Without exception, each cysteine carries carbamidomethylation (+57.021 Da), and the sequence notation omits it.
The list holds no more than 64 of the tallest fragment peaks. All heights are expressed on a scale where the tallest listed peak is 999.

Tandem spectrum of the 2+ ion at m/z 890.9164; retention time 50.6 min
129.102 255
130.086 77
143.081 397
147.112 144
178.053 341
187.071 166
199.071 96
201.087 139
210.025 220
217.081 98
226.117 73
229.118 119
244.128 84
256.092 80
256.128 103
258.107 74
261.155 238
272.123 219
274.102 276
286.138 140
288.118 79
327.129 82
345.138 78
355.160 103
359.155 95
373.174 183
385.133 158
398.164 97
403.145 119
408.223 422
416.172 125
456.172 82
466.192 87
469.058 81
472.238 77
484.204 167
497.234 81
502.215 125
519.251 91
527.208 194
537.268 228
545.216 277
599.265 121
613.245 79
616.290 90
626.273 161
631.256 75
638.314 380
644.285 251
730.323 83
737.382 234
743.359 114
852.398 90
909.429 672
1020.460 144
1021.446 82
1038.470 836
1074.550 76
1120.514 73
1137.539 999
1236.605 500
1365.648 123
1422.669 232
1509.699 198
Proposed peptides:
#1 AAESGEVVEGDVTEFNK (99%)
Calculated mass: 1779.8163 Da; Share of listed intensity explained: 80%; Bonds covered: 14 of 16; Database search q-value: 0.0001
Explained peaks:
m/z 129.10: y_1-H2O
m/z 130.09: y_1-NH3
m/z 143.08: b_2
m/z 147.11: y_1
m/z 187.07: int. GE
m/z 199.07: int. ES-H2O
m/z 201.09: int. AE
m/z 217.08: int. ES
m/z 229.12: int. EV
m/z 244.13: a_3
m/z 256.09: int. ESG-H2O
m/z 261.16: y_2
m/z 272.12: b_3
m/z 274.10: int. ESG
m/z 286.14: int. GEV
m/z 288.12: int. AES
m/z 345.14: int. AESG
m/z 359.16: b_4
m/z 373.17: int. SGEV
m/z 398.16: b_5-H2O
m/z 403.15: int. ESGE
m/z 408.22: y_3
m/z 416.17: b_5
m/z 519.25: y_4-H2O
m/z 527.21: b_6-H2O
m/z 537.27: y_4
m/z 545.22: b_6
m/z 616.29: a_7
m/z 626.27: b_7-H2O
m/z 638.31: y_5
m/z 644.29: b_7
m/z 737.38: y_6
m/z 743.36: b_8
m/z 909.43: y_8
m/z 1020.46: y_9-H2O
m/z 1021.45: y_9-NH3
m/z 1038.47: y_9
m/z 1120.51: y_10-NH3
m/z 1137.54: y_10
m/z 1236.61: y_11
m/z 1365.65: y_12
m/z 1422.67: y_13
m/z 1509.70: y_14

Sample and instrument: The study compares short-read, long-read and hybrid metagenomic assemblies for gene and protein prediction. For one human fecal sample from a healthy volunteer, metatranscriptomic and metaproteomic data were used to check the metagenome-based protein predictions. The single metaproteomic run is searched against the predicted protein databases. The sample: organism: human gut metagenome; material: feces; clinical group: healthy; extract: protein fraction from sequential DNA/RNA/protein extraction, in-gel tryptic digest. The proteins had been digested by trypsin. Measurements were performed with Q Exactive HF as the instrument.